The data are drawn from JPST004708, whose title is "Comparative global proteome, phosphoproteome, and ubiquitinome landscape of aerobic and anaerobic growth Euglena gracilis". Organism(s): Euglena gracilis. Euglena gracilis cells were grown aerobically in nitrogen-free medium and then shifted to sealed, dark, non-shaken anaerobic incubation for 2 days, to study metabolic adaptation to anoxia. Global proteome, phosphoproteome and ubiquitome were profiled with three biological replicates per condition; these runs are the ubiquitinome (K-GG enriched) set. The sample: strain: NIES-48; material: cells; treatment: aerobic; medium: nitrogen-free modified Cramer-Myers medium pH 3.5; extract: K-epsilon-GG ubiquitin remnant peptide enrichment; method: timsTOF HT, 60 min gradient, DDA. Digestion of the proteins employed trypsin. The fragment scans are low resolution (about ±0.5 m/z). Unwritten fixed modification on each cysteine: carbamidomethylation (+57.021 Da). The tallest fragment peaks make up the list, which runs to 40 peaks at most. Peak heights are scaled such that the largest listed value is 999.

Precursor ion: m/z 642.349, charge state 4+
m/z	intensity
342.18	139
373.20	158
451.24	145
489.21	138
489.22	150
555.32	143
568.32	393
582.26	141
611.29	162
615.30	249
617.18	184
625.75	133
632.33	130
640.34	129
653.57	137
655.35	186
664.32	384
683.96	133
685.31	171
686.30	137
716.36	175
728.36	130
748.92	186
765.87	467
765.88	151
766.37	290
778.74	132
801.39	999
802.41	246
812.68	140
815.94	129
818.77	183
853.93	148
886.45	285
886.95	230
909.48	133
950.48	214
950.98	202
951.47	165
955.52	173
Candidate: ALNVAVVGAGLAGMITAMKLSEQGHK
Match confidence: 90%
Matched intensity: 37%; Bond coverage: 6 of 25; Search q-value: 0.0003; Protein: Zeta-carotene desaturase, chloroplastic/chromoplastic (crtQ, A0A455R611); Position in protein: 170-195; Precursor neutral mass: 2565.367 Da; Order not shown by the fragments: A1-V6, G8-A9, G10-L11, G13-L20, S21-K26
Fragment matches:
* 451.24 = b(5)-H2O+ or y(4)-H2O+
* 568.32 = b(6)+
* 615.30 = y(18)+++ or y(11)++
* 685.31 = y(6)+
* 765.87 = y(14)++
* 801.39 = y(15)++
* 886.45 = y(17)++
* 909.48 = y(8)-NH3+
* 950.48 = y(19)++